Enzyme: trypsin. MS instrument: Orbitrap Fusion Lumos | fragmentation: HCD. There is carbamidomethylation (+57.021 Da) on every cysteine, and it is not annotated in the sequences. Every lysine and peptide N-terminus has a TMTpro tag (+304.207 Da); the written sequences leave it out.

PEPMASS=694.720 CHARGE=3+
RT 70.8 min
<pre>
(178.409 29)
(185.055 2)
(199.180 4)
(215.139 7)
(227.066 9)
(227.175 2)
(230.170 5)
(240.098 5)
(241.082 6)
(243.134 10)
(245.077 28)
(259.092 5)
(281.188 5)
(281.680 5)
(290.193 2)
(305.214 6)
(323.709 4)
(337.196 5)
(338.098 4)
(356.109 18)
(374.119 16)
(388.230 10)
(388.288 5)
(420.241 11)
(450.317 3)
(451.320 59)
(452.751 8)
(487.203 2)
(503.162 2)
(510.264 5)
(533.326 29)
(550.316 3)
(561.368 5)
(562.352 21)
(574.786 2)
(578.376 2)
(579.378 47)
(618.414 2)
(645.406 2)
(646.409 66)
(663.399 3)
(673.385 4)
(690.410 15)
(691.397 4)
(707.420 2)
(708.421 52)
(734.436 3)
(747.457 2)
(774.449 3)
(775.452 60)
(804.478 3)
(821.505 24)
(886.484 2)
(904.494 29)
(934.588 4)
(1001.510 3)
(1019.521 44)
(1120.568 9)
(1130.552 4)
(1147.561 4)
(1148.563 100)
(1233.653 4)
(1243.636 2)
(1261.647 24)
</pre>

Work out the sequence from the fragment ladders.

With m/z 694.720 and charge 3+, the precursor has a neutral mass of 2081.138 Da.

Reading the y ions from the C-terminus, with water plus a proton (19.018) as the start:
y1 451.320: +432.302 = K(+304.21)
y2 579.378: +128.058 = Q
y3 708.421: +129.043 = E
y4 821.505: +113.084 = L/I
y5 934.588: +113.083 = L/I
From the last y ion up to MH+: 1147.56 = a stretch that the mass alone does not identify

The b-ion series, read from the N-terminus, with a start of 1.007 (one proton):
b1 420.241: +419.234 = D with the terminal +304.21
b2 533.326: +113.085 = L/I
b3 646.409: +113.083 = L/I
b4 775.452: +129.043 = E
b5 904.494: +129.042 = E
b6 1019.521: +115.027 = D
b7 1148.563: +129.042 = E
b8 1261.647: +113.084 = L/I

It matches DLLEEDELLEQK, which is 2081.139 Da by calculation. Note that the steps do not separate L from I.

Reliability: 0.99
Interpreted peaks:
451.32,y1
579.38,y2
290.19,y2^2
708.42,y3
821.51,y4
934.59,y5
420.24,b1
533.33,b2
646.41,b3
775.45,b4
904.49,b5
1019.52,b6
1148.56,b7
1261.65,b8
561.37,y2-H2O
562.35,y2-NH3
281.68,y2-NH3^2
690.41,y3-H2O
691.40,y3-NH3
804.48,y4-NH3
886.48,b5-H2O
1001.51,b6-H2O
1130.55,b7-H2O
1243.64,b8-H2O
618.41,a3
747.46,a4
1120.57,a7
1233.65,a8
199.18,int(LL-CO)
215.14,int(LE-CO)
227.07,int(ED-H2O)
227.18,int(LL)
241.08,int(EE-H2O)
243.13,int(LE)
245.08,int(ED)
259.09,int(EE)
356.11,int(EED-H2O)
374.12,int(EED)
487.20,int(LEED)
503.16,int(EEDE)
305.21,intact tag